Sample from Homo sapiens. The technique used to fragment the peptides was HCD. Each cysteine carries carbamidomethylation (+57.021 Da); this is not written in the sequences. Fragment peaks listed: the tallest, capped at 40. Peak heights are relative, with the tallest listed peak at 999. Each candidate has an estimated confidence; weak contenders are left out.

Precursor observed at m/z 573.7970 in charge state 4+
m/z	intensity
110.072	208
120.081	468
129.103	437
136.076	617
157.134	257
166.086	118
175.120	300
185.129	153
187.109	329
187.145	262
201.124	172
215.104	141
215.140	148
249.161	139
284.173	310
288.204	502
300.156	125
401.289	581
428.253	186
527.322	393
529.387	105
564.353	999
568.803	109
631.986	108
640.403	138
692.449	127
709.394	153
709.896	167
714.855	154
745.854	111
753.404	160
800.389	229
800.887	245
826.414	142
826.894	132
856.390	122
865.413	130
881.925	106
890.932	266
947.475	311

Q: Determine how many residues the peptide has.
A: A total of 19 residues.

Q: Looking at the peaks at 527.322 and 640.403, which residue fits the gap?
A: The gap equals 113.081 and corresponds to leucine or isoleucine (L/I), which has a residue mass of 113.084.

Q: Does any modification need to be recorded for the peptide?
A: No modifications to list.

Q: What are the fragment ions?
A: 175.120: y1 +R; 288.204: y2 +I; 401.289: y3 +I; 564.353: y4 +Y; 428.253: b4; 527.322: b5 +V; 640.403: b6 +L; 568.803: b10++; 714.855: b12++ +YE; 800.389: b14++ +NG; 856.390: b15-NH3++; 157.134: internal LA-CO; 185.129: internal LA; 187.109: internal DV-CO; 215.104: internal DV; 300.156: internal LAD; 110.072: immonium H; 136.076: immonium Y; 800.887: b14++ isotope

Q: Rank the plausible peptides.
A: KLADVLEETHYENGEYIIR, probability 99%